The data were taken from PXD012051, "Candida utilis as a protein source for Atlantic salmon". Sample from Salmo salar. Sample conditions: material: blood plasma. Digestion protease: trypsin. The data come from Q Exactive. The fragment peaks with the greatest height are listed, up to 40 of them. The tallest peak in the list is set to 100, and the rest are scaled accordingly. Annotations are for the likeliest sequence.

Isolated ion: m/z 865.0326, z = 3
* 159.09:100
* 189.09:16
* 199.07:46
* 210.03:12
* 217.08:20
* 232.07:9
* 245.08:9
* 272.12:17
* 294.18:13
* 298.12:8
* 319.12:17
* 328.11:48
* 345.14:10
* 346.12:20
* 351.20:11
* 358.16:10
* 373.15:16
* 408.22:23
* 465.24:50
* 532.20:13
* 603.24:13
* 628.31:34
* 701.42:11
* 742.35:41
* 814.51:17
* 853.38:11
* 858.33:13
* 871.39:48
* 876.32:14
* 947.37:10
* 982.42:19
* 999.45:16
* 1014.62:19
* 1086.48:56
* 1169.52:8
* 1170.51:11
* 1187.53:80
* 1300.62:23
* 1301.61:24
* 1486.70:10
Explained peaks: 294.18 -> y2 +FK | 351.20 -> y3 +G | 408.22 -> y4 +G | 465.24 -> y5 +G | 628.31 -> y6 +Y | 742.35 -> y7 +N | 871.39 -> y8 +E | 999.45 -> y9 +Q | 1086.48 -> y10 +S | 1187.53 -> y11 +T | 1300.62 -> y12 +L | 1486.70 -> y13 +W | 217.08 -> b2 +DT | 346.12 -> b3 +E | 532.20 -> b4 +W | 603.24 -> b5 +A | 947.37 -> b9 | 853.38 -> y8-H2O | 982.42 -> y9-NH3 | 1169.52 -> y11-H2O | 1170.51 -> y11-NH3 | 199.07 -> b2-H2O | 328.11 -> b3-H2O | 858.33 -> b8-H2O | 189.09 -> a2 | 232.07 -> internal AC[Carbamidomethyl] | 345.14 -> internal SQE | 373.15 -> internal WAD | 159.09 -> imm(W)
Match: DTEWADSAAC[Carbamidomethyl]WLTSQENYGGGFK
Confidence: 0.99
Chemical formula: C113H157N29O40S
Matched intensity: 83%
Bonds covered: 17 of 22
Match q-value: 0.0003
Source protein: Complement C4 (LOC106573398, A0ABM3EVL7)
Location: 1266-1288
Organism: Salmo salar
Precursor neutral mass: 2592.076 Da
Order taken from the database: D1-T2, D6-A9, F22-K23